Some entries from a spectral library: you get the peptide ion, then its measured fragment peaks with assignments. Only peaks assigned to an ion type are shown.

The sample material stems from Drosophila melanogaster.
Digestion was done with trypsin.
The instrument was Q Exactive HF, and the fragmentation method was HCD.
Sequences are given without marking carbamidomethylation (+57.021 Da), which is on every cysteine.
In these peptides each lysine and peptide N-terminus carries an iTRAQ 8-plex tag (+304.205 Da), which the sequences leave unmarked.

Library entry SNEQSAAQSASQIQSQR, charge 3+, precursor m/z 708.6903
101.0702 : 100 "imm Q" / 102.0540 : 18 "imm E" / 131.0803 : 18 "internal SA-CO" / 143.0799 : 9 "internal AA" /
158.0913 : 11 "y1-NH3" / 159.0748 : 31 "internal SA" / 175.1172 : 62 "y1" / 198.0849 : 42 "internal QS-H2O" /
200.1000 : 14 "internal AQ" / 216.0957 : 54 "internal QS" / 269.1223 : 27 "internal QSA-H2O" / 287.1318 : 10 "internal QSA" /
373.1815 : 12 "y3-NH3" / 390.2039 : 47 "y3" / 392.2355 : 18 "b1" / 506.2751 : 34 "b2" /
518.2618 : 53 "y4" / 631.3427 : 40 "y5" / 635.3197 : 43 "b3" / 763.3769 : 15 "b4" /
832.3962 : 54 "b5-H2O" / 846.4393 : 64 "y7" / 850.3984 : 33 "b5" / 921.4420 : 37 "b6" /
992.4700 : 33 "b7" / 1004.4977 : 53 "y9" / 1132.5649 : 13 "y10"
Confidence: 0.99